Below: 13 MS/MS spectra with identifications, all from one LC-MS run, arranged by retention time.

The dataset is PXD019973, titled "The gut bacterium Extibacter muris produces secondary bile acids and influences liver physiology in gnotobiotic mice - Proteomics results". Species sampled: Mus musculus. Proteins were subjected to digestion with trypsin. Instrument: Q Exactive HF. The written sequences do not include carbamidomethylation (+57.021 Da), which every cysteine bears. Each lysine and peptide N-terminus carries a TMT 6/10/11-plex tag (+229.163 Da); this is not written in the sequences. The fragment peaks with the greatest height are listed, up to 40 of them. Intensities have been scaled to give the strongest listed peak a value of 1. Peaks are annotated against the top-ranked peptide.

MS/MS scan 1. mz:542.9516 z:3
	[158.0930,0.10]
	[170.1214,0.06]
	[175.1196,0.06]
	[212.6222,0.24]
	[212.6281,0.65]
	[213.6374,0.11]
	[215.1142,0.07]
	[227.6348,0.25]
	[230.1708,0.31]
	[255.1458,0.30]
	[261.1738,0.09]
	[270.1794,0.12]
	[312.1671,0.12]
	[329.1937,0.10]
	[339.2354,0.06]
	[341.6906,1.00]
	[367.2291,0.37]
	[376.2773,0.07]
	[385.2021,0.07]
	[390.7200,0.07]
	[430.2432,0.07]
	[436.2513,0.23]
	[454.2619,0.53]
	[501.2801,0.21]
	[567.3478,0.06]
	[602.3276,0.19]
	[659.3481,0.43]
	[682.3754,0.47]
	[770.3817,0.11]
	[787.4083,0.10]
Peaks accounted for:
* 158.09 = y1-NH3
* 175.12 = y1
* 227.63 = b2++
* 230.17 = intact tag
* 255.15 = y2-NH3
* 312.17 = y3-NH3
* 329.19 = y3
* 339.24 = a1
* 341.69 = b4++
* 367.23 = b1
* 385.20 = y8-H2O++
* 430.24 = y4
* 436.25 = b2-H2O
* 454.26 = b2
* 501.28 = y5
* 567.35 = b3
* 602.33 = y6
* 659.35 = y7
* 682.38 = b4
* 770.38 = y8-NH3
* 787.41 = y8
Best match: HSLDASQGTATGPR [99%]

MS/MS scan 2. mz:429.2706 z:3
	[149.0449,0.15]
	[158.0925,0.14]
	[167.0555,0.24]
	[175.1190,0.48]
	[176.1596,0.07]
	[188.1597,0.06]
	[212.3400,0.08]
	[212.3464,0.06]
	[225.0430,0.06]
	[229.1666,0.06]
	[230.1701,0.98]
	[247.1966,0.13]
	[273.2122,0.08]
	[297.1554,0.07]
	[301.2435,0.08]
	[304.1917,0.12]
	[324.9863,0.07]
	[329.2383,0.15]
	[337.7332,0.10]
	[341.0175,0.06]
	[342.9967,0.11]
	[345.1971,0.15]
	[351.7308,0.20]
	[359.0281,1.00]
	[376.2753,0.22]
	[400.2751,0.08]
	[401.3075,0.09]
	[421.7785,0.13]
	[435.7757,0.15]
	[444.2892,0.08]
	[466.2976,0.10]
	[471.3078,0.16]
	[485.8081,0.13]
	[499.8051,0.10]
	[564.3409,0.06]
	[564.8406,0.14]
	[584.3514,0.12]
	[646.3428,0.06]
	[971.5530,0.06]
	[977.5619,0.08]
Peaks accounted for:
* 158.09 = y1-NH3
* 175.12 = y1
* 230.17 = intact tag
* 297.16 = int. PAQ
* 345.20 = b1
* 351.73 = b2++
* 435.78 = b4++
* 471.31 = y6++
* 499.81 = b5++
* 584.35 = y5
Best match: DKPAQIR [99%]

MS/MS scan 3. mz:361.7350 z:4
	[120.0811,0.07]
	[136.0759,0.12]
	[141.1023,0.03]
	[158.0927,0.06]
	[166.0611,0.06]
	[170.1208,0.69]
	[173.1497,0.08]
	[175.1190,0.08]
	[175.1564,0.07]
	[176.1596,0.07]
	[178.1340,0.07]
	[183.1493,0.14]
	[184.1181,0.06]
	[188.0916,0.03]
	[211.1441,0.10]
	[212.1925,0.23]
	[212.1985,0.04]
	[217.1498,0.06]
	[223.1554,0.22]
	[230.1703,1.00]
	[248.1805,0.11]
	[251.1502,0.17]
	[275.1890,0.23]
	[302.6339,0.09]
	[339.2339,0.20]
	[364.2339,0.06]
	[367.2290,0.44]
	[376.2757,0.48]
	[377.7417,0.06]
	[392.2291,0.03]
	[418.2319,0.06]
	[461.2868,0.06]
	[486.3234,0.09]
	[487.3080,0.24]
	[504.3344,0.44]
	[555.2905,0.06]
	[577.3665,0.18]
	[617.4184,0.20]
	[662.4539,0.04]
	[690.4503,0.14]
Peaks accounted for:
* 184.12 = b1++
* 230.17 = intact tag
* 339.23 = a1
* 364.23 = int. LLH
* 367.23 = b1
* 376.28 = y1
* 377.74 = y4++
* 461.29 = int. PLLH
* 486.32 = y2-H2O
* 487.31 = y2-NH3
* 504.33 = y2
* 577.37 = b3
* 617.42 = y3
* 662.45 = a4
* 690.45 = b4
Best match: HPLLHIQK [99%]

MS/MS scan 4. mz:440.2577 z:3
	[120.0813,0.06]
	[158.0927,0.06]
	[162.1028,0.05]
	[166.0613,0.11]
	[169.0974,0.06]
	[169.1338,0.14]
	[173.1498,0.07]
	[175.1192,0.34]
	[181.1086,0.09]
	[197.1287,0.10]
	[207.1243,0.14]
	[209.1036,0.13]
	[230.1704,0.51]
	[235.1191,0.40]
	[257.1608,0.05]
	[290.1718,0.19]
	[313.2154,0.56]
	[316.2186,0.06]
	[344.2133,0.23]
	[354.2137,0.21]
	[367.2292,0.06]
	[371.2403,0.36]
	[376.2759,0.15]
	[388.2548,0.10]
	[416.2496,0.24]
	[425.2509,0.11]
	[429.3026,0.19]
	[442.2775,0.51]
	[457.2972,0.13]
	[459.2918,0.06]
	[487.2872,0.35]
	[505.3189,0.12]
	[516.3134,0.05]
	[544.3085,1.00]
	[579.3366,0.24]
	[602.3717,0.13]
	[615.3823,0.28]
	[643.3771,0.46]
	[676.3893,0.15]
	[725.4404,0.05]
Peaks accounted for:
* 158.09 = y1-NH3
* 169.10 = int. AP
* 169.13 = int. VP-CO
* 175.12 = y1
* 181.11 = int. HA-CO
* 197.13 = int. VP
* 207.12 = int. PH-CO
* 209.10 = int. HA
* 230.17 = intact tag
* 235.12 = int. PH
* 257.16 = y2-NH3
* 290.17 = y5++
* 354.21 = y3-NH3
* 371.24 = y3
* 388.25 = a1
* 416.25 = b1
* 425.25 = y4-NH3
* 442.28 = y4
* 459.29 = a2
* 487.29 = b2
* 516.31 = a3
* 544.31 = b3
* 579.34 = y5
* 615.38 = a4
* 643.38 = b4
* 676.39 = y6
Best match: WAGVPHAPVR [99%]

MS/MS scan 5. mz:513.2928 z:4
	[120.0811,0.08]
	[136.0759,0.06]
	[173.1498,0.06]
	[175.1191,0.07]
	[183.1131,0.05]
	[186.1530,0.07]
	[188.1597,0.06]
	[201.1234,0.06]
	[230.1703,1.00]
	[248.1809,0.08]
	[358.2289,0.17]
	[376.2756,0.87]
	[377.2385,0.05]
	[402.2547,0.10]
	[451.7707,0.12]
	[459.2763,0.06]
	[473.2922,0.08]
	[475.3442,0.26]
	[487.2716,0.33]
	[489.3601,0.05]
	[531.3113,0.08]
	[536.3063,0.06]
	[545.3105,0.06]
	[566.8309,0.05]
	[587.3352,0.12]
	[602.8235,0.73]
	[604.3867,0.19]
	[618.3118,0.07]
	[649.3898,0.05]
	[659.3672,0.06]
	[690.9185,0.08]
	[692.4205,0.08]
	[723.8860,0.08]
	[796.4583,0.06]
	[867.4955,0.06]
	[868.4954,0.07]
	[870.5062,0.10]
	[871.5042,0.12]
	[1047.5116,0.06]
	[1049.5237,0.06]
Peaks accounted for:
* 230.17 = intact tag
* 358.23 = b1
* 376.28 = y1
* 459.28 = a2
* 473.29 = int. KD
* 475.34 = y2
* 487.27 = b2
* 536.31 = b5-H2O++
* 545.31 = b5++
* 587.34 = int. NKD
* 602.82 = b6++
* 604.39 = y3
* 618.31 = b3
* 659.37 = b7++
* 723.89 = b8++
Best match: QEMNKDLEEVK [99%]

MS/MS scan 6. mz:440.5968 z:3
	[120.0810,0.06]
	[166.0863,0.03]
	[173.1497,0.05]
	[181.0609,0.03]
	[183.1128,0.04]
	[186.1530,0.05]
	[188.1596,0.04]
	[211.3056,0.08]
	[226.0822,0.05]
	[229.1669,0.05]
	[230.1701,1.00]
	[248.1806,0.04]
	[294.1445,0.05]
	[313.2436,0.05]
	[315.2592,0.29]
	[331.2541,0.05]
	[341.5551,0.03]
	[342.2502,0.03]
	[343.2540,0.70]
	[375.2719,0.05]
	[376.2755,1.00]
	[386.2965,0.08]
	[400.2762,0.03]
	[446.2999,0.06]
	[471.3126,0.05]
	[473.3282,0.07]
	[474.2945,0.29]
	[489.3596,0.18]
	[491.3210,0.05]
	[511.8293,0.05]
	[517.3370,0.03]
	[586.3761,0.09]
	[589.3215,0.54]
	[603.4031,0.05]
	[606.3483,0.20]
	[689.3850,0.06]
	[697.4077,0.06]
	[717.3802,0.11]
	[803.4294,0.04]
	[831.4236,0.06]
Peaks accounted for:
* 230.17 = intact tag
* 315.26 = a1
* 343.25 = b1
* 376.28 = y1
* 446.30 = a2
* 474.29 = b2
* 489.36 = y2
* 586.38 = y3-NH3
* 589.32 = b3
* 603.40 = y3
* 689.39 = a4
* 717.38 = b4
* 803.43 = a5
* 831.42 = b5
Best match: LMDQNLK [99%]

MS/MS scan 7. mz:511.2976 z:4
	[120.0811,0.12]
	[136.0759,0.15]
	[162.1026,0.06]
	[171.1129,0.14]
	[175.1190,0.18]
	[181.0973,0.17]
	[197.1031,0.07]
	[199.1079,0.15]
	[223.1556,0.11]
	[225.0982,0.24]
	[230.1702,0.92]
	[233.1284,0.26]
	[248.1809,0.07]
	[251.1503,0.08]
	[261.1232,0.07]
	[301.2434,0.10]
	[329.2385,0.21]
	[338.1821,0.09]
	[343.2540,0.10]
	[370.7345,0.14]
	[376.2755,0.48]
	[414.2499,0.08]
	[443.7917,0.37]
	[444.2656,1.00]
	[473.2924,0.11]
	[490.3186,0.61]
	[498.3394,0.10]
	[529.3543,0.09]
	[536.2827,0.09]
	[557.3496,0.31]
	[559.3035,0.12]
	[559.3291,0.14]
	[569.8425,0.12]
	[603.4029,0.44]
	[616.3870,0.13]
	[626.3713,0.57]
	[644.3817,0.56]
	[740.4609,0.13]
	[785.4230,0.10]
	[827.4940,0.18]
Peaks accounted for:
* 136.08 = immonium Y
* 171.11 = int. PT-CO
* 181.10 = int. PT-H2O
* 197.10 = int. SH-CO
* 199.11 = int. PT
* 223.16 = int. HI-CO
* 225.10 = int. SH
* 230.17 = intact tag
* 233.13 = int. PY-CO
* 251.15 = int. HI
* 261.12 = int. PY
* 301.24 = a1
* 329.24 = b1
* 338.18 = int. ISH
* 370.73 = y4++
* 376.28 = y1
* 414.25 = y5++
* 444.27 = b2
* 473.29 = y2-NH3
* 490.32 = y2
* 529.35 = a3
* 536.28 = int. PTISH
* 557.35 = b3
* 569.84 = y8++
* 603.40 = y3
* 616.39 = a4
* 626.37 = b4-H2O
* 644.38 = b4
* 740.46 = y4
* 827.49 = y5
Best match: VDLSPYPTISHINK [99%]

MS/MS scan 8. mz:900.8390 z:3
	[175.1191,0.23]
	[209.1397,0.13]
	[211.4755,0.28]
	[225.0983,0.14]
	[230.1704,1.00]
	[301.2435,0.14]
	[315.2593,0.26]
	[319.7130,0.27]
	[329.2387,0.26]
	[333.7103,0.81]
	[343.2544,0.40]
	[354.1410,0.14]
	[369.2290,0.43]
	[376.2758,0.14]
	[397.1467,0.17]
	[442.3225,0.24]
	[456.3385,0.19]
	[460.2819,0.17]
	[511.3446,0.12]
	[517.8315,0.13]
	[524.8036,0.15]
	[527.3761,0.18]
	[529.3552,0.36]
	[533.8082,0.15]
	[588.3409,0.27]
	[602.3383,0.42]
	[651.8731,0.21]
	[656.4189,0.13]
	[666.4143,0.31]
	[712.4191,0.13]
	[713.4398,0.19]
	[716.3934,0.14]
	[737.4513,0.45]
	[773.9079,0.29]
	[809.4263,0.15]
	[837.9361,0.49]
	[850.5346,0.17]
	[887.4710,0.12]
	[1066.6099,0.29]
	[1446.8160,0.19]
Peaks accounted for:
* 175.12 = y1
* 230.17 = intact tag
* 315.26 = a1
* 343.25 = b1
* 456.34 = b2
* 517.83 = y6++
* 527.38 = b3
* 656.42 = b4
* 713.44 = b5
* 1446.82 = y10
Best match: IIAEGANGPTTPEADKIFLER [90%]

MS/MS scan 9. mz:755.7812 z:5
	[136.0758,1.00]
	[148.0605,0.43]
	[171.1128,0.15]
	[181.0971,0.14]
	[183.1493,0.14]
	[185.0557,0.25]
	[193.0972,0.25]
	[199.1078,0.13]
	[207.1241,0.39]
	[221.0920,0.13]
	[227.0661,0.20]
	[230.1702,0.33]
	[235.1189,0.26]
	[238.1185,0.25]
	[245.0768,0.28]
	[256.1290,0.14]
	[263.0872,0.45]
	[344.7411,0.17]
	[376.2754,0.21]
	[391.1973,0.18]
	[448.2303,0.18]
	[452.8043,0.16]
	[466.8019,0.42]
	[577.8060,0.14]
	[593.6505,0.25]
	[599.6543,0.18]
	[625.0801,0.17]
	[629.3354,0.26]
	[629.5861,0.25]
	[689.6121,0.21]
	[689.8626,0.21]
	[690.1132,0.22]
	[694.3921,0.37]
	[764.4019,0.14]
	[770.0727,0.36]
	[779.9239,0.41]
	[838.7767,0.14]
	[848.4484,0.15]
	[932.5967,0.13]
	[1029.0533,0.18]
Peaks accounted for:
* 136.08 = immonium Y
* 148.06 = y1
* 171.11 = int. PT-CO
* 181.10 = int. PT-H2O
* 193.10 = int. GY-CO
* 199.11 = int. PT
* 207.12 = int. PH-CO
* 221.09 = int. GY
* 230.17 = intact tag
* 235.12 = int. PH
* 238.12 = int. PTG-H2O
* 245.08 = y2-H2O
* 256.13 = int. PTG
* 263.09 = y2
* 344.74 = b2++
* 448.23 = int. NPHV
* 466.80 = b4++
* 599.65 = b12+++
* 694.39 = b8++
* 770.07 = b16+++
* 779.92 = b10++
* 848.45 = b11++
* 932.60 = b4
* 1029.05 = b14++
Best match: TKPFPWGDGNHTLFHNPHVNPLPTGYEDE [90%]

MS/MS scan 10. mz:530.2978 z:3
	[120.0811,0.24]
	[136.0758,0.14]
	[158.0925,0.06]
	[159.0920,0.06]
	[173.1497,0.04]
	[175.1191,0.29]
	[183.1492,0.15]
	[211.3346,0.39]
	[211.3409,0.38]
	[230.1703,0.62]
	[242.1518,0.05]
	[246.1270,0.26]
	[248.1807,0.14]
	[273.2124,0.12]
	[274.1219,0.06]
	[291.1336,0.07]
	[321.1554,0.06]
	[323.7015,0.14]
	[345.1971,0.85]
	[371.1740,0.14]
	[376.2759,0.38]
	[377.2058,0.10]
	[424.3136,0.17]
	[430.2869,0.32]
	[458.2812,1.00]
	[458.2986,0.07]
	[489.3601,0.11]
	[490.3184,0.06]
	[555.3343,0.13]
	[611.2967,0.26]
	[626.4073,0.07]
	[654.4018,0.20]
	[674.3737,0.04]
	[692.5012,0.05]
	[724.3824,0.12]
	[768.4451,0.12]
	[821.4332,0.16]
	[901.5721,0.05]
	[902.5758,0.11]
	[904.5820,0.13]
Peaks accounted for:
* 136.08 = immonium Y
* 158.09 = y1-NH3
* 175.12 = y1
* 230.17 = intact tag
* 246.13 = int. LC-CO
* 274.12 = int. LC
* 321.16 = y2-NH3
* 345.20 = b1
* 371.17 = int. PLC
* 430.29 = a2
* 458.28 = b2
* 555.33 = b3
* 611.30 = y4
* 626.41 = a4
* 654.40 = b4
* 724.38 = y5
* 768.45 = b5
* 821.43 = y6
Best match: DIPVNPLCIYR [99%]

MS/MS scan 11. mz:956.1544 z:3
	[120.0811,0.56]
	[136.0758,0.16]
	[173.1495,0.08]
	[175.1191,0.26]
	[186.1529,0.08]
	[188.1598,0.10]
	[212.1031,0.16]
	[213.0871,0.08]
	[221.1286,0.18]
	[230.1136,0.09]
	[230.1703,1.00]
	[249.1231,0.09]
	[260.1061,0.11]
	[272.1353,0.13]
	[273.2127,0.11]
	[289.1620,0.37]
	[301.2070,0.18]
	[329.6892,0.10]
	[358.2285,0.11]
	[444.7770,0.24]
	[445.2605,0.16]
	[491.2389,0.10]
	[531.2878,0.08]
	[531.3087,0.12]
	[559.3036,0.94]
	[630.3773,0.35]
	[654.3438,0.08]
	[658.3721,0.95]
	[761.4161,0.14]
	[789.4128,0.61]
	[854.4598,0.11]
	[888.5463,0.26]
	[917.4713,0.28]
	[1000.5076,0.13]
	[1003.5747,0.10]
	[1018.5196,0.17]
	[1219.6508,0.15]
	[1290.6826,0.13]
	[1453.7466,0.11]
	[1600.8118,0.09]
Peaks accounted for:
* 120.08 = immonium F
* 136.08 = immonium Y
* 175.12 = y1
* 212.10 = int. QT-H2O
* 221.13 = int. TF-CO
* 230.11 = int. QT
* 230.17 = intact tag
* 249.12 = int. TF
* 260.11 = int. MQ
* 272.14 = y2-NH3
* 273.21 = a1
* 289.16 = y2
* 301.21 = b1
* 358.23 = b2
* 444.78 = y5++
* 445.26 = b3
* 531.29 = y4
* 531.31 = a4
* 559.30 = b4
* 630.38 = a5
* 658.37 = b5
* 761.42 = a6
* 789.41 = b6
* 888.55 = y5
* 917.47 = b7
* 1000.51 = b8-H2O
* 1003.57 = y6
* 1018.52 = b8
* 1219.65 = y8
* 1290.68 = y9
* 1453.75 = y10
* 1600.81 = y11
Best match: AGSNVMQTFTFYASEDKLENR [99%]

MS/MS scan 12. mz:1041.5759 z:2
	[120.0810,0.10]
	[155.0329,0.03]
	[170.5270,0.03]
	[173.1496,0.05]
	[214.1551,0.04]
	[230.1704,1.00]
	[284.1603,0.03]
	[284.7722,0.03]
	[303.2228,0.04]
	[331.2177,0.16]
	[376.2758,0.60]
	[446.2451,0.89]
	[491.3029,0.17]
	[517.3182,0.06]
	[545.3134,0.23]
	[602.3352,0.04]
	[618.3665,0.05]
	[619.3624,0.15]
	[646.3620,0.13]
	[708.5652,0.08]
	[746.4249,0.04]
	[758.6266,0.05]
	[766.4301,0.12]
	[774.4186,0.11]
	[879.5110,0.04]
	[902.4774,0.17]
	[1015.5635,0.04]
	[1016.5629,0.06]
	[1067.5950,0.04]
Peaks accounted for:
* 120.08 = immonium F
* 230.17 = intact tag
* 303.22 = a1
* 331.22 = b1
* 376.28 = y1
* 446.25 = b2
* 491.30 = y2
* 517.32 = a3
* 545.31 = b3
* 602.34 = y3-NH3
* 618.37 = a4
* 619.36 = y3
* 646.36 = b4
* 746.42 = a5
* 766.43 = y4
* 774.42 = b5
* 879.51 = y5
* 902.48 = b6
* 1015.56 = b7
* 1067.60 = y7
Best match: TDVTQQLSTLFQDK [99%]

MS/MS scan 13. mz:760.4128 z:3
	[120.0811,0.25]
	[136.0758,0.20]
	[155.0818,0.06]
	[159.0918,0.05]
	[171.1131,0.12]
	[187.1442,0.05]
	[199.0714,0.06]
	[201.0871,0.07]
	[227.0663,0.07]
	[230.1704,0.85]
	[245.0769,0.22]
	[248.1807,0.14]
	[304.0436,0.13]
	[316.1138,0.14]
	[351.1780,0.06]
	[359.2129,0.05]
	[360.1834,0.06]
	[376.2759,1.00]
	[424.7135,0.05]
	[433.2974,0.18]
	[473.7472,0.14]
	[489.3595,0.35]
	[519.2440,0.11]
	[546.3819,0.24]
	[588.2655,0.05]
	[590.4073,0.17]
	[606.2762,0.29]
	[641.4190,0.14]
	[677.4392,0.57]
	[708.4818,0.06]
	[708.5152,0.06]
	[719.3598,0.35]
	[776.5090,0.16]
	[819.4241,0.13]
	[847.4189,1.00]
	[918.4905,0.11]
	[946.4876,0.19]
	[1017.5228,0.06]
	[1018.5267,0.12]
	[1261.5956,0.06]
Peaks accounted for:
* 171.11 = int. VA
* 201.09 = int. AE
* 227.07 = int. ED-H2O
* 230.17 = intact tag
* 245.08 = int. ED
* 316.11 = int. AED
* 359.21 = b1
* 376.28 = y1
* 489.36 = y2
* 519.24 = b2
* 588.27 = b3-H2O
* 590.41 = y3
* 606.28 = b3
* 677.44 = y4
* 719.36 = b4
* 776.51 = y5
* 819.42 = a5
* 847.42 = b5
* 918.49 = a6
* 946.49 = b6
* 1017.52 = b7
* 1261.60 = b9
Best match: ECSLQVAEDELVSTLK [99%]